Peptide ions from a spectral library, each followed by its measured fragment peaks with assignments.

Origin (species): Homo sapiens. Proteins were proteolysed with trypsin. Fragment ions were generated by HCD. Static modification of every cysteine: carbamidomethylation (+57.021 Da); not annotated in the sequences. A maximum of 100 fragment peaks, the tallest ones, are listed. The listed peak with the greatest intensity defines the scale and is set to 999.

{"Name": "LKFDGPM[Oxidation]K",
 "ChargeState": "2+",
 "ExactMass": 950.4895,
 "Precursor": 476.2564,
 "mz": [120.0816, 127.0876, 129.1034, 130.0870, 147.1140, 197.1663, 214.1207, 225.0448, 225.1614, 239.0964, 242.1880, 299.0638, 304.1678, 320.1289, 327.2059, 379.2008, 384.2267, 387.7144, 389.2577, 391.2042, 411.2013, 419.7136, 430.2150, 444.2564, 448.2259, 499.2553, 504.2854, 527.2972, 563.2550, 618.3013, 628.3143, 646.3246, 692.3111, 710.3236, 774.4243, 838.4204],
 "rel": [22, 11, 999, 30, 56, 36, 10, 11, 31, 34, 119, 12, 34, 11, 11, 33, 144, 65, 45, 62, 51, 198, 11, 108, 275, 64, 29, 12, 115, 11, 60, 534, 54, 602, 48, 60],
 "annotation": ["imm F", "", "y1-H2O", "y1-NH3", "y1", "", "", "", "b2-NH3", "", "b2", "", "", "int(FDG)", "y3-CH4SO", "", "y4-CH4SO", "y7-CH4SO^2", "b3", "y3", "y7-NH3^2", "y7^2", "y4-H2O", "parent-CH4SO^2", "y4", "y5-CH4SO", "b4", "", "y5", "", "", "y6-CH4SO", "y6-H2O", "y6", "y7-CH4SO", "y7"]}
Match confidence: 99%

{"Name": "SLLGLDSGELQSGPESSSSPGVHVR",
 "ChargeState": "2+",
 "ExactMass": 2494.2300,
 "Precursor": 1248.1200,
 "mz": [110.0791, 131.6371, 158.8048, 173.1284, 175.1199, 260.0750, 266.4023, 274.1871, 292.2648, 317.4303, 321.2991, 353.2199, 371.2301, 399.2164, 411.2473, 478.2072, 664.3898, 838.4568, 841.1389, 872.4311, 925.5018, 948.9534, 972.8405, 977.4642, 1012.5355, 1057.6384, 1091.5360, 1105.0767, 1119.0656, 1149.0865, 1184.6310, 1238.6482, 1239.1161, 1239.6493, 1295.6400, 1382.6705, 1439.7191, 1510.7322, 1511.7118, 1623.8409],
 "rel": [68, 62, 77, 75, 251, 97, 92, 170, 88, 98, 104, 133, 196, 102, 495, 127, 756, 224, 128, 182, 184, 423, 125, 157, 160, 150, 223, 130, 161, 168, 184, 163, 370, 985, 616, 999, 245, 484, 212, 397],
 "annotation": ["", "", "", "a2", "y1", "", "", "y2", "", "", "", "b4-H2O", "b4", "", "y3", "", "y6", "y8", "", "b9", "y9", "y19^2", "", "", "y10", "", "y22^2", "", "", "", "", "", "parent-H2O^2", "", "y13", "y14", "", "y15", "", "y16"]}
Match confidence: 99%